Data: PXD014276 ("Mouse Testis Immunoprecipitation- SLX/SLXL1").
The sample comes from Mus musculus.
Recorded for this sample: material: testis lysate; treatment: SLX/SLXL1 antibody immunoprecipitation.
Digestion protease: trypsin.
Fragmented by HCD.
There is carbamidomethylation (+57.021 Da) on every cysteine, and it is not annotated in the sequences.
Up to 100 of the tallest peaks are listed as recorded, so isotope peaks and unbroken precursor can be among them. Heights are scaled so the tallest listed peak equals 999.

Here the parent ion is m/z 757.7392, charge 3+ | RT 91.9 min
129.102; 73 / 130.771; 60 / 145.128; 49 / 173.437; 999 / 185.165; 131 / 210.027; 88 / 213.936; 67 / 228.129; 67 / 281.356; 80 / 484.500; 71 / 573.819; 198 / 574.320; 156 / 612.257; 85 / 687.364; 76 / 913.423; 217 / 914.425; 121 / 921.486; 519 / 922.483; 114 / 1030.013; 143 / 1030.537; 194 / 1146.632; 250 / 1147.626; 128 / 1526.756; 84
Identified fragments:
921.486 y8+
1146.632 y10+
573.819 y10++
574.320 y10++ 13C
1030.013 y19++
185.165 a2+
1147.626 y10+ 13C
922.483 y8+ 13C
Rank 1: VLPGSDLQLSDPKPSQTGLYR - 60%
Observed mass: 2270.196 Da